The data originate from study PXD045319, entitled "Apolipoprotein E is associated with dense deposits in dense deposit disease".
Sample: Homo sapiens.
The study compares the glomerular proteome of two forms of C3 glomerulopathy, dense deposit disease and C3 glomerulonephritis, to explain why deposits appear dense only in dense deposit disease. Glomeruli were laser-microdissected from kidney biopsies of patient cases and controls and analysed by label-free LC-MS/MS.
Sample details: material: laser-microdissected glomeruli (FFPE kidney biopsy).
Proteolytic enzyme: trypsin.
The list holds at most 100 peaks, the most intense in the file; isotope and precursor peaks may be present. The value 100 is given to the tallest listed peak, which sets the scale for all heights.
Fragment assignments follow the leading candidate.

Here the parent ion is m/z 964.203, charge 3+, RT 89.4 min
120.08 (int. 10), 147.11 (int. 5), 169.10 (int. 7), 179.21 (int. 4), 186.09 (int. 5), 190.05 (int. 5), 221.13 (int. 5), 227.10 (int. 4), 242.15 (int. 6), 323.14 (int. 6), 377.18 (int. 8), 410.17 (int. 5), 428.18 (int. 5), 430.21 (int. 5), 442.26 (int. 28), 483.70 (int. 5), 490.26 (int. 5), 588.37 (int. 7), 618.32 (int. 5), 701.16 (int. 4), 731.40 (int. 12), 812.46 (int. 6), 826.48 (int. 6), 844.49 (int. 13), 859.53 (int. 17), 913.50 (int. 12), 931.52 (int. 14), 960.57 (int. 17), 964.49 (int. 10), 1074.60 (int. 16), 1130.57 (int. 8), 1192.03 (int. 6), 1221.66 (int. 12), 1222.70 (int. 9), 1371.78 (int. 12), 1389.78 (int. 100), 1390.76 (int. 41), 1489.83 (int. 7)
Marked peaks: 147.11 [y1+] | 588.37 [y5+] | 859.53 [y8+] | 960.57 [y9+] | 1074.60 [y10+] | 1221.66 [y11+] | 1389.78 [y13+] | 377.18 [b3+] | 490.26 [b4+] | 618.32 [b5+] | 731.40 [b6+] | 844.49 [b7+] | 931.52 [b8+] | 1371.78 [y13-H2O+] | 826.48 [b7-H2O+] | 913.50 [b8-H2O+] | 221.13 [a2+] | 169.10 [internal PA] | 442.26 [internal QLLS] | 120.08 [F immonium]
Candidates, best first:
1) TFQLQLLSPSSSIVPAFNTGTITQVIK (prob. 0.99)
PTMs: none; Chemical formula: C132H216N32O40; Intensity explained: 69%; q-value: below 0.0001; Organism: Homo sapiens; Stretches of unproven order: T1-Q3, P9-V14, P15-A16, G20-I22, T23-I26